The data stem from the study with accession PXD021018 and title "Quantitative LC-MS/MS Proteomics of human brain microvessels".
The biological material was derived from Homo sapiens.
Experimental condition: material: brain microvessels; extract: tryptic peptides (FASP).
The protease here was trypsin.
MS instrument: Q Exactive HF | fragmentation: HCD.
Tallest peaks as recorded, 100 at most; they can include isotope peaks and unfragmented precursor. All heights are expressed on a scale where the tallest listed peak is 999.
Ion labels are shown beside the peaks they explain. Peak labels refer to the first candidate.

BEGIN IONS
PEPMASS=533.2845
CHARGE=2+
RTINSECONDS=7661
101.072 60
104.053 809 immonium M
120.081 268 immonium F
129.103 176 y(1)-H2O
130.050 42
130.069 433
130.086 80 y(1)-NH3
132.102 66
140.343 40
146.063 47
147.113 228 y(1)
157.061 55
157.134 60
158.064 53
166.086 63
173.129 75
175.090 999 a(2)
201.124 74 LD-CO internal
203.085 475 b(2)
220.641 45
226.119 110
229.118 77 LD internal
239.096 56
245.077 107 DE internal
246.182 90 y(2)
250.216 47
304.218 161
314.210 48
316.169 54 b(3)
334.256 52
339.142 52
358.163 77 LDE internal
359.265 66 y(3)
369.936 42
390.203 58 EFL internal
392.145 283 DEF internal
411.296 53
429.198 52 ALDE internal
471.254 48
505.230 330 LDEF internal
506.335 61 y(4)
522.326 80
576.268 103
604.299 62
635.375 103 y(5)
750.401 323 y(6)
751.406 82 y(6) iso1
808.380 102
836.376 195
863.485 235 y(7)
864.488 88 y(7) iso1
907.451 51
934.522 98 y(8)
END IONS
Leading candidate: MALDEFLVK (99%)
Modifications: none | Elemental formula: C49H80N10O14S | Theoretical neutral mass: 1064.5576 Da | Error: -3.0 ppm | Cleavages seen: 8 of 8 | Neutral mass: 1064.554 Da | Cleavage: one end was not made by the enzyme | Order not fixed by the main ion series: none